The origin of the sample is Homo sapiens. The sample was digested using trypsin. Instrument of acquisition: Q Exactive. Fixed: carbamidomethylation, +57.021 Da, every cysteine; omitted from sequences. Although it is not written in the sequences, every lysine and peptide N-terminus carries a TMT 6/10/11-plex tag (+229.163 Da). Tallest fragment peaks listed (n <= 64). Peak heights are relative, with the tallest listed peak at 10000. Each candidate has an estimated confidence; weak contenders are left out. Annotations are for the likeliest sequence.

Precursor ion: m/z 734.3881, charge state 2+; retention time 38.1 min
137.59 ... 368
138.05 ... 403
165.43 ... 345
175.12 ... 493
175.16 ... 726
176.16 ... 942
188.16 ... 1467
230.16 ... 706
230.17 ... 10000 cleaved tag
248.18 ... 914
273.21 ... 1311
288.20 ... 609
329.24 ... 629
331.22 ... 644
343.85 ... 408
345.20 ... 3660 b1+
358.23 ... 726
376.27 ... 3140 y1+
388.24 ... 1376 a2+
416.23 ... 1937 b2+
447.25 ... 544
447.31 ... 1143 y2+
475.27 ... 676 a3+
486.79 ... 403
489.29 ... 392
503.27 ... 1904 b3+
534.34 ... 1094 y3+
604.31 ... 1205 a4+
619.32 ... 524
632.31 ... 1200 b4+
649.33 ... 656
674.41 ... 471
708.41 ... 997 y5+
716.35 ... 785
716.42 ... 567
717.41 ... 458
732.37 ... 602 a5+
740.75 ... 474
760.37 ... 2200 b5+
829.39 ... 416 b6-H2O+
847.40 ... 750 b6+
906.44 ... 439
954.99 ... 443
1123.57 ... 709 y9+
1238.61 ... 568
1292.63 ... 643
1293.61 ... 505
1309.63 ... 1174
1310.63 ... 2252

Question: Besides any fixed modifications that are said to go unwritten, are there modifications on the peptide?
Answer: No, none to report.

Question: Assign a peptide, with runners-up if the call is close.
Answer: DASEQSSSAK
Assignment confidence: 99%

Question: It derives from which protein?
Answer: Meiosis regulator and mRNA stability factor 1 (MARF1, Q9Y4F3), residues 618 to 627.